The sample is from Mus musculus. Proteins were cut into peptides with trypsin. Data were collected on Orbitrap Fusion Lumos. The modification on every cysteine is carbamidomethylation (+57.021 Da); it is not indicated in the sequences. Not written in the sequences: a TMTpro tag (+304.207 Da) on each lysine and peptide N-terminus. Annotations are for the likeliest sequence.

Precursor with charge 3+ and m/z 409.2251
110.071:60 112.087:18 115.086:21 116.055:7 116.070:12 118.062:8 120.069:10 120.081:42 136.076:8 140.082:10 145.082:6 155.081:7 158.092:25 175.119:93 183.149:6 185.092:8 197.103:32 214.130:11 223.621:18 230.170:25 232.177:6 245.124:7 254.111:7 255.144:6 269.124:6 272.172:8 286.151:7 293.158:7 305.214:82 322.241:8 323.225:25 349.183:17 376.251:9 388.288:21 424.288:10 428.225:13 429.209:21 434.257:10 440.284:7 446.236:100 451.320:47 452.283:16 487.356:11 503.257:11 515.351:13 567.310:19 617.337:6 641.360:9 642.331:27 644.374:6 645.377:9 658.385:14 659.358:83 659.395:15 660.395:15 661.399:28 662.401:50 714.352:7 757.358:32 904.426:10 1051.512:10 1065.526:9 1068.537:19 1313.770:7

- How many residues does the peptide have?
  Peptide length = 8 residues.

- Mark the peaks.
  y4 446.24
y1 175.12
y6 659.36
whole tag 305.21
immonium F 120.08
y7-NH3 757.36
y6-NH3 642.33
y1-NH3 158.09
y4-NH3 429.21
b2 567.31
y4 2+ 223.62
immonium R-NH3 112.09
y3 349.18
b1 452.28
y4-H2O 428.23
int GR 214.13
a1 424.29
int PS 185.09
y2-NH3 245.12
y5-NH3 2+ 293.16

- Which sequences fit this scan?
  FDGRPSSR
ID confidence: 98%
Also possible: nothing close

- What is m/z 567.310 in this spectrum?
  At m/z 567.310: b2, corresponding to the first 2 residues (FD), charge 1+.

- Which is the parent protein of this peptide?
  Kin of IRRE-like protein 1 (Kirrel1, Q80W68), residues 665 to 672.

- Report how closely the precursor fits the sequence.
  With a calculated m/z of 409.2251, the error comes to -0.1 ppm.